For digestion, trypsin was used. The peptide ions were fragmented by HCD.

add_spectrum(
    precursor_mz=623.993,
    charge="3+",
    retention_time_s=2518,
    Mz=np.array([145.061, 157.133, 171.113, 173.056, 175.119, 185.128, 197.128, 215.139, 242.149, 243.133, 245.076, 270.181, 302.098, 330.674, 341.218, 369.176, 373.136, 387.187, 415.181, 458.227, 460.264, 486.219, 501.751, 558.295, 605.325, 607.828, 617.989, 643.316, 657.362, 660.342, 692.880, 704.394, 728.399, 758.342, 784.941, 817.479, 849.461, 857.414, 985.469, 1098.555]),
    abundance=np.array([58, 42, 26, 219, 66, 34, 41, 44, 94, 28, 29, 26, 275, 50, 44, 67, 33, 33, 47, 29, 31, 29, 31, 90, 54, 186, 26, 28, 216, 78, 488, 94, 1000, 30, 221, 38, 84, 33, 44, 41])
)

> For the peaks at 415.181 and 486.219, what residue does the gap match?
It works out to 71.038, which fits alanine (A) (residue mass 71.037).

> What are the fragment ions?
* 175.12 = y1 +R
* 460.26 = y3 +RE
* 660.34 = y5 +AE
* 330.67 = y5++
* 501.75 = y8++ +QVD
* 558.30 = y9++ +L
* 607.83 = y10++ +V
* 657.36 = y11++ +V
* 692.88 = y12++ +A
* 728.40 = y13++ +A
* 784.94 = y14++ +I
* 849.46 = y15++ +E
* 173.06 = b2 +GD
* 302.10 = b3 +E
* 415.18 = b4 +I
* 486.22 = b5 +A
* 643.32 = y5-NH3
* 758.34 = y6-NH3
* 857.41 = y7-NH3
* 985.47 = y8-NH3
* 1098.56 = y9-NH3
* 145.06 = a2
* 387.19 = a4
* 458.23 = a5
* 617.99 = precursor-H2O+++
* 157.13 = internal IA-CO
* 171.11 = internal AV
* 185.13 = internal IA
* 215.14 = internal EI-CO
* 242.15 = internal LQ
* 243.13 = internal EI
* 245.08 = internal DE
* 270.18 = internal AVV
* 341.22 = internal VLQ

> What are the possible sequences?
{"GDEIAAVVLQVDAERER": 0.99}

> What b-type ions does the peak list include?
b2, b3, b4 and b5.

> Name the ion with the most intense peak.
What appears at m/z 728.399 is y13++, namely the last 13 residues (AAVVLQVDAERER), charge 2+.